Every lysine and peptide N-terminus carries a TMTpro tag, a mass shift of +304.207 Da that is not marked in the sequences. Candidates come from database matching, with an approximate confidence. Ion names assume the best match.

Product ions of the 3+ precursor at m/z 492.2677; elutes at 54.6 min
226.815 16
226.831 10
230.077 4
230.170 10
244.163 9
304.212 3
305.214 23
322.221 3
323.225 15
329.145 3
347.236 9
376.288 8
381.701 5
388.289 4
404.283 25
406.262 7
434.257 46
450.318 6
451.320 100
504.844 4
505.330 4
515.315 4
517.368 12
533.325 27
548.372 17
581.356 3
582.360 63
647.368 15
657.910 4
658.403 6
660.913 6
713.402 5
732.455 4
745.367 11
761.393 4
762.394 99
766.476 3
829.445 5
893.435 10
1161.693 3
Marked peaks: {"y1 +K": 451.320, "y2 +M": 582.360, "y3 +M": 713.402, "b1 +E": 434.257, "b2 +V": 533.325, "b3 +N": 647.368, "b4 +D": 762.394, "b5 +M": 893.435, "b2-H2O": 515.315, "b4-NH3": 745.367, "a1": 406.262, "a2": 505.330, "ND internal": 230.077, "VND internal": 329.145, "intact tag": 305.214}
Peptide: EVNDMMK
Assignment confidence: 99%
Mods: only the fixed ones; Monoisotopic mass: 1473.7817 Da; Precursor error: -0.3 ppm; Taxon: Bdellovibrio bacteriovorus; Order not fixed by the main ion series: none

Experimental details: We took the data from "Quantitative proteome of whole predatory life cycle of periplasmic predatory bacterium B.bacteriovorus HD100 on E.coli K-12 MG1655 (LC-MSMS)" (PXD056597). The analysed material came from Bdellovibrio bacteriovorus HD100. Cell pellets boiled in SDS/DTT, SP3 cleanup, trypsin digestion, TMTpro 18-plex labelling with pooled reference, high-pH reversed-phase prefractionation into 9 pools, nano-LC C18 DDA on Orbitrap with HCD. Experimental condition: strain: HD100 and K-12 MG1655; material: cell pellet; genotype: wild type; medium: Ca/HEPES buffer. Digestion: trypsin. Acquisition instrument: Orbitrap Fusion Lumos.